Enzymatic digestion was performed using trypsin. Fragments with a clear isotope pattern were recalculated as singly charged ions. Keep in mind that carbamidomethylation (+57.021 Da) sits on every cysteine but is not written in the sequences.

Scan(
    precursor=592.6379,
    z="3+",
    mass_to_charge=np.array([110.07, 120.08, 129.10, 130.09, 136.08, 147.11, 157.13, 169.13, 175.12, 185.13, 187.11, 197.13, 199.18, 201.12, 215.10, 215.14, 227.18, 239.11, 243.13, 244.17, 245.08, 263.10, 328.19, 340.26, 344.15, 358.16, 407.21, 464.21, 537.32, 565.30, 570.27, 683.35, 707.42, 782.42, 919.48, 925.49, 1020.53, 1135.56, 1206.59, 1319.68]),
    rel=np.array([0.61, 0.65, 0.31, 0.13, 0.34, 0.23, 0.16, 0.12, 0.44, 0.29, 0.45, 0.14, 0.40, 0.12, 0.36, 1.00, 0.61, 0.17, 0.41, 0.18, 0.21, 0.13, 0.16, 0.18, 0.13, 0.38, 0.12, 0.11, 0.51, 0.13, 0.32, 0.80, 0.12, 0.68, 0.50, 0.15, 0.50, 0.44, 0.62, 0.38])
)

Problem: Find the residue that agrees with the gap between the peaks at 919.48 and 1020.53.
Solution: The residue mass of threonine (T) is 101.05, which matches the gap of 101.05.

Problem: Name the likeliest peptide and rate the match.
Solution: LEDVLADTHVLYMTR (high)

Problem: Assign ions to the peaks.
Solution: {"175.12": "y1", "407.21": "y3", "570.27": "y4", "683.35": "y5", "782.42": "y6", "919.48": "y7", "1020.53": "y8", "1135.56": "y9", "1206.59": "y10", "1319.68": "y11", "243.13": "b2", "358.16": "b3", "215.14": "a2", "157.13": "int LA-CO", "185.13": "int LA", "187.11": "int DV-CO", "215.10": "int DV", "239.11": "int TH", "245.08": "int ED", "328.19": "int DVL", "344.15": "int EDV", "110.07": "imm. H", "136.08": "imm. Y"}